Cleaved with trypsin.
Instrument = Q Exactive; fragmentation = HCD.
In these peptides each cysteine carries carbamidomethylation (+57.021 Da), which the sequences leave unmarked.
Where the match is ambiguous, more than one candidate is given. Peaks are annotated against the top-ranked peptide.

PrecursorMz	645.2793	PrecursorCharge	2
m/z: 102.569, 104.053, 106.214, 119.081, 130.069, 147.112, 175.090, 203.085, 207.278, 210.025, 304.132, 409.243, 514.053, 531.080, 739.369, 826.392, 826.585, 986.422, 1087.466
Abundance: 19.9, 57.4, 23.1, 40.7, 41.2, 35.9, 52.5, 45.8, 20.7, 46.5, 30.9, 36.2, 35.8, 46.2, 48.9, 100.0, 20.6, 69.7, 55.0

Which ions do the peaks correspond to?
y1+ = 147.11 | y3+ = 409.24 | y7+ = 826.39 | y8+ = 986.42 | y9+ = 1087.47 | b2+ = 203.09 | b3+ = 304.13 | a2+ = 175.09 | imm. M = 104.05

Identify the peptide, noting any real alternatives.
MATCSSDQYVK
How sure: very strong
Next best: none

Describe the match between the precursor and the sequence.
The deviation from the calculated m/z of 645.2787 is +1.0 ppm.